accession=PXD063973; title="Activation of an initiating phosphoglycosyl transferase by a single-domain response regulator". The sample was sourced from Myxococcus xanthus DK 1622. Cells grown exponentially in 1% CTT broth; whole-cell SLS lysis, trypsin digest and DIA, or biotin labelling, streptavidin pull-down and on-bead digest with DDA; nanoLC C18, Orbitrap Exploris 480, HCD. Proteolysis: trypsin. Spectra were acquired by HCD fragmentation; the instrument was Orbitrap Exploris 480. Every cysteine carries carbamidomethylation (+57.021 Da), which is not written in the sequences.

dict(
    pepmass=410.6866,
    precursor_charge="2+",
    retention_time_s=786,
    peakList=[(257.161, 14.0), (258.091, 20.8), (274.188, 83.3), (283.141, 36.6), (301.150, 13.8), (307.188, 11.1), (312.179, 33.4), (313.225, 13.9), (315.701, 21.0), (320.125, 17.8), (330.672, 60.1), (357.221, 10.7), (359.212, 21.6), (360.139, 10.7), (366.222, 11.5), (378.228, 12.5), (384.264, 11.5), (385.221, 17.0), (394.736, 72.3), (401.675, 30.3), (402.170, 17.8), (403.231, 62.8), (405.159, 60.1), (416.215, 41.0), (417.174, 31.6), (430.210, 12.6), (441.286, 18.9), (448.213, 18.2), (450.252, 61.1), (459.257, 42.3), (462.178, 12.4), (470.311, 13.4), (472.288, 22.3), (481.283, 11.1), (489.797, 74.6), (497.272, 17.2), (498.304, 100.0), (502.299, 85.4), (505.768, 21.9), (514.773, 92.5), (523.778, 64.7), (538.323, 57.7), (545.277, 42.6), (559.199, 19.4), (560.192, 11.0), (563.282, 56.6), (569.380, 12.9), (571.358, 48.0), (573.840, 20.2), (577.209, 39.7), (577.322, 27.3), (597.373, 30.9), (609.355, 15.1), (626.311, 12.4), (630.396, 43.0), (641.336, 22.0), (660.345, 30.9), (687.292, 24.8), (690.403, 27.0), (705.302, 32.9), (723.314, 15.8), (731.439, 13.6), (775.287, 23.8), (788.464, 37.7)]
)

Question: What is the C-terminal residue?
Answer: Proline [P].

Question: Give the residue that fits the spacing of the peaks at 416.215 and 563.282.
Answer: The difference is 147.067, which corresponds to phenylalanine (F), residue mass 147.068.

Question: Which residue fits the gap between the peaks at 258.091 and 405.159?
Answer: Gap: 147.068 | Match: phenylalanine (F) | Residue mass: 147.068

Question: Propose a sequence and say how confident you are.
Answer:
#1 CPFGDKP [0.98]

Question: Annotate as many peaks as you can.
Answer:
mz,ion
258.091,b2
301.150,int. GDK
320.125,int. FGD
330.672,y6(2+)
402.170,precursor-NH3(2+)
405.159,b3
416.215,y4
462.178,b4
545.277,y5-H2O
559.199,b5-H2O
563.282,y5
577.209,b5
687.292,b6-H2O
705.302,b6

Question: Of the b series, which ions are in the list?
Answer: b2, b3, b4, b5 and b6.

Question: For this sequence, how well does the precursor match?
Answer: Calc. m/z 410.6865, error +0.1 ppm.